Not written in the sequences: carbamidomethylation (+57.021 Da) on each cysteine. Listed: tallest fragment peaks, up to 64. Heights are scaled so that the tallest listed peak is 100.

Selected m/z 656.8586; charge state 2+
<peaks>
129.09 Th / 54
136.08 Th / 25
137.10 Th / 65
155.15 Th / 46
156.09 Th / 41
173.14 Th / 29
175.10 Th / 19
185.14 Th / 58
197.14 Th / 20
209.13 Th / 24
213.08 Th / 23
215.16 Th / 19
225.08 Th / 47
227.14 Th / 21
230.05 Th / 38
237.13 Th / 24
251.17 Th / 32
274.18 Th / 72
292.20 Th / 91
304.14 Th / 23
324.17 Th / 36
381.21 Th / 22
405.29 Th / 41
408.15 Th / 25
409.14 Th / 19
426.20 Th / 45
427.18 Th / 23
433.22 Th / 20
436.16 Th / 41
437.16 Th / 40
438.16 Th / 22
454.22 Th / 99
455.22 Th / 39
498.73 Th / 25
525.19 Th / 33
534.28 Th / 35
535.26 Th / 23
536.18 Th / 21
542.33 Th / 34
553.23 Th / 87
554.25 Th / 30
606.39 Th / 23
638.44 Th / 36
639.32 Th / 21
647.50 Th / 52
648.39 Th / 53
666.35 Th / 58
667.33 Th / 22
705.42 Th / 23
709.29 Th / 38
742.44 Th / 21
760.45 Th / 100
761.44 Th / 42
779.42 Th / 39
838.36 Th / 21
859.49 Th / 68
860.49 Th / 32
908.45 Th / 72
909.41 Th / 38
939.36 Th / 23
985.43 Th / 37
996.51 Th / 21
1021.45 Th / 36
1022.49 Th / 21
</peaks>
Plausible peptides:
#1 NDSHVLIELHK[+8.0142] (99%)
PTMs: a heavy SILAC label on K11
Chemical formula: C51[13C]6H93N15[15N]2O18
Intensity explained: 61%
Backbone bonds with an ion: 9 of 10
From protein: Cdc42-interacting protein 4 (TRIP10, Q15642)
Protein positions: 263-273
Organism: Homo sapiens
Annotated peaks: 137.10 = y1-H2O, 155.15 = y1, 213.08 = b2-NH3, 230.05 = b2, 274.18 = y2-H2O, 292.20 = y2, 324.17 = y5++, 405.29 = y3, 426.20 = a4, 436.16 = b4-H2O, 454.22 = b4, 455.22 = b4 13C, 498.73 = y8++, 534.28 = y4, 542.33 = y9++, 553.23 = b5, 554.25 = b5 13C, 647.50 = y5, 666.35 = b6, 667.33 = b6 13C, 742.44 = y6-H2O, 760.45 = y6, 761.44 = y6 13C, 779.42 = b7, 859.49 = y7, 860.49 = y7 13C, 908.45 = b8, 909.41 = b8 13C, 996.51 = y8, 1021.45 = b9, 1022.49 = b9 13C

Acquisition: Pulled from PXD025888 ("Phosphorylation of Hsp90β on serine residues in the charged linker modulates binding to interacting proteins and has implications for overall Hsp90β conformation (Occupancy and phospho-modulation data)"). organism=Homo sapiens. What were the spectra measured on? Orbitrap Fusion. Low-resolution MS/MS; allow 0.5 m/z on fragment masses.